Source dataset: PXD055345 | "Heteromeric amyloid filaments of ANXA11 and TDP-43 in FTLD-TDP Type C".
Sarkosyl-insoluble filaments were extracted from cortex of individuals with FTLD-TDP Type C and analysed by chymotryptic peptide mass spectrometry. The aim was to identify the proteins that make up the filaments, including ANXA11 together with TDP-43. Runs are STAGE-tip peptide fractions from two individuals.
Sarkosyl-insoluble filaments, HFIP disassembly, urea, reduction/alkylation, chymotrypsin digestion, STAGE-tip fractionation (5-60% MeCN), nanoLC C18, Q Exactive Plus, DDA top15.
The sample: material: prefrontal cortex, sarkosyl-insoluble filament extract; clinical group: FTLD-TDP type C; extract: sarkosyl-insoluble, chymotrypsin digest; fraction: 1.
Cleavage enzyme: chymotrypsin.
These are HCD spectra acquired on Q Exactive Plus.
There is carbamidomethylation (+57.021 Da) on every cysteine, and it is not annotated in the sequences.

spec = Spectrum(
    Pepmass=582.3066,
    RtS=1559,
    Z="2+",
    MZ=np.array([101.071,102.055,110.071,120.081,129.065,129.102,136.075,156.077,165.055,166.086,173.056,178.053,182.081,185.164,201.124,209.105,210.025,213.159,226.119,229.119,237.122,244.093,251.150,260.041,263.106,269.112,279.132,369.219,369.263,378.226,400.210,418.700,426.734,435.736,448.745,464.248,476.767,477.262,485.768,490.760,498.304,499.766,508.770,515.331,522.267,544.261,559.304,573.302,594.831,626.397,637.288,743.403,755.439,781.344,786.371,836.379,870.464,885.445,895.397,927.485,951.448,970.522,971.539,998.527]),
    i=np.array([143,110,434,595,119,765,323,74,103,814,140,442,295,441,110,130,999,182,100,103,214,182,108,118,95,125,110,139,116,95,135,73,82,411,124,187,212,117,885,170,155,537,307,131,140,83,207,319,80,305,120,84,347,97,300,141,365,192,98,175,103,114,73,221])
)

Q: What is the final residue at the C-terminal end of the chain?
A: F = phenylalanine.

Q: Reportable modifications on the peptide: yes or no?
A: No modification to report.

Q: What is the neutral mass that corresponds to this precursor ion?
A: By the relation M = (m/z − 1.00728) × 2, M is 1162.599 Da.

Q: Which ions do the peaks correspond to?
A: 166.09 [y1]; 120.08 [Imm-F]; 499.77 [b9++]; 185.16 [a2]; 435.74 [b7++]; 870.46 [b7]; 755.44 [b6]; 573.30 [precursor-H2O++]; 626.40 [b5]; 998.53 [b9]; 237.12 [y2]; 464.25 [b8++]; 213.16 [b2]; 244.09 [internal-DGA]; 927.49 [b8]; 490.76 [b9-H2O++]; 498.30 [b4]; 101.07 [internal-GA-CO]; 173.06 [internal-DG]; 369.22 [b6-H2O++]; 129.07 [internal-GA]; 369.26 [b3]; 102.06 [Imm-E]; 951.45 [y8]; 378.23 [b6++]; 426.73 [b7-H2O++]

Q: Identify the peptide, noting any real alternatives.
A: LVREKEDGAF
P(correct): 0.99

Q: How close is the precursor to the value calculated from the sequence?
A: Calculated m/z 582.3064 implies an error of +0.4 ppm.

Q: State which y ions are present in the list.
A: y1, y2 and y8.

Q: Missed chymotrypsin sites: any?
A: n = 1; after L1.

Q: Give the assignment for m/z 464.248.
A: m/z: 464.248 | Ion: b8++ | Description: the first 8 residues (LVREKEDG), charge 2+